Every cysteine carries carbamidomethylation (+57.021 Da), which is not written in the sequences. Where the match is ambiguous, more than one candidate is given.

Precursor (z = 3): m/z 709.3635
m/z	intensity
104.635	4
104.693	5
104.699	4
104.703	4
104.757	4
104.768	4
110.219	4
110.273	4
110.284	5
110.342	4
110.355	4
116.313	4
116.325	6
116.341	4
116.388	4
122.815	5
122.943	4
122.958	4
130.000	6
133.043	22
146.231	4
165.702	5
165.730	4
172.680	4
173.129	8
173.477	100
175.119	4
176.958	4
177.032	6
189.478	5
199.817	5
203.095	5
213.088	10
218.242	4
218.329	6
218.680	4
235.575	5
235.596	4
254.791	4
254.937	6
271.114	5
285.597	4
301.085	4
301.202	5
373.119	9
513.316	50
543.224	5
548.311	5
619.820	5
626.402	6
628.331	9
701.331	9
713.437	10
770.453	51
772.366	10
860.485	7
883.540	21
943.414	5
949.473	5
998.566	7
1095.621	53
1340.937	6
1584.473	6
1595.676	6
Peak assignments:
mz,ion
175.119,y1 +R
513.316,y5
626.402,y6 +L
713.437,y7 +S
770.453,y8 +G
883.540,y9 +L
998.566,y10 +D
1095.621,y11 +P
548.311,y11(2+)
628.331,y12(2+) +C
701.331,b7
772.366,b8 +A
619.820,y12-NH3(2+)
373.119,internal-CPD
133.043,C(cam) immonium
Rank 1: ALCDAGIAVCPDLGSLPAAVR
Confidence: firm
Also possible: none
PTMs: only the fixed ones
Elemental formula: C90H152N26O29S2
Bonds covered: 11 of 20
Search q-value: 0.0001
Protein: Succinate--CoA ligase [ADP-forming] subunit alpha (sucCD, Q72A60)
Protein positions: 685-705
Observed mass: 2125.069 Da

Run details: Taxonomy: Nitratidesulfovibrio vulgaris str. Hildenborough. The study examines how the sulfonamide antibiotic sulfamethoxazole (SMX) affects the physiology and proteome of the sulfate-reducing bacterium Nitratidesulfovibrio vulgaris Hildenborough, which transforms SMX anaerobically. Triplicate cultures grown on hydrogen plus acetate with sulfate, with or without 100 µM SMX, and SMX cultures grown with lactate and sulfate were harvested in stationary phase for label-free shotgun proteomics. Recorded for this sample: strain: Hildenborough DSM 644; material: whole cell pellet; treatment: no sulfamethoxazole; dose: 0 µM; medium: hydrogen, acetate, sulfate; time: day 31, late stationary phase; extract: tryptic digest of crude extract. The peptides result from digestion with trypsin. Instrument and fragmentation method: Orbitrap Fusion, HCD.